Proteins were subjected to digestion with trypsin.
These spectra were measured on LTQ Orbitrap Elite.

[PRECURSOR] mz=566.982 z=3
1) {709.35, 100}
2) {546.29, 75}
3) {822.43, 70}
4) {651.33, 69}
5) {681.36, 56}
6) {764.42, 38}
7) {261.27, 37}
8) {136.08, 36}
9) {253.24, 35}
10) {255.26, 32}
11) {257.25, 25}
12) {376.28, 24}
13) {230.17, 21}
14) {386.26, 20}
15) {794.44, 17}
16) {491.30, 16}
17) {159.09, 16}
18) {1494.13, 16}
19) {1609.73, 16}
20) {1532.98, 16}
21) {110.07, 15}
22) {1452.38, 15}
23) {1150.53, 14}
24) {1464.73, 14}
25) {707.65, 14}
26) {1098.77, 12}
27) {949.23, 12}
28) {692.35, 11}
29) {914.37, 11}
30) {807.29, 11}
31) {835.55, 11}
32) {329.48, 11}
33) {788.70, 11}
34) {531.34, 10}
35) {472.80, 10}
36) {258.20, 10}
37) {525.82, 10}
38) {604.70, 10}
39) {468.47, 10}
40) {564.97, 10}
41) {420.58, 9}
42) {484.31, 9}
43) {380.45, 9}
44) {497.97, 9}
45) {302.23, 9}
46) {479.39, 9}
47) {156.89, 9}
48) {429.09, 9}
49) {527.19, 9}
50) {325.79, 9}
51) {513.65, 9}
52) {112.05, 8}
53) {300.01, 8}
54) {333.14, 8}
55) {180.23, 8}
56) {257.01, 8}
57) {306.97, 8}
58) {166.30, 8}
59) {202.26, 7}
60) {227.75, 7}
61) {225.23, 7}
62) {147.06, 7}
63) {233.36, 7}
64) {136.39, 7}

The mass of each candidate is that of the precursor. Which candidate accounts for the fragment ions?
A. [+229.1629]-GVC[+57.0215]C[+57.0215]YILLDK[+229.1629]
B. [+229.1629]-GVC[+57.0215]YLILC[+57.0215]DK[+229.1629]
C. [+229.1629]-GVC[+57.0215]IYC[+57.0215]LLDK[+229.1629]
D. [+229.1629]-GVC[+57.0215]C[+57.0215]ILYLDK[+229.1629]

Chosen: B ([+229.1629]-GVC[+57.0215]YLILC[+57.0215]DK[+229.1629]). The counts of b and y ions that match are 4 for A, 8 for B, 5 for C and 4 for D.

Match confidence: 99%
Fragment matches: 136.08 -> imm. Y, 230.17 -> whole tag, 376.28 -> y1, 386.26 -> b2, 491.30 -> y2, 546.29 -> b3, 651.33 -> y3, 681.36 -> a4, 709.35 -> b4, 764.42 -> y4, 794.44 -> a5, 822.43 -> b5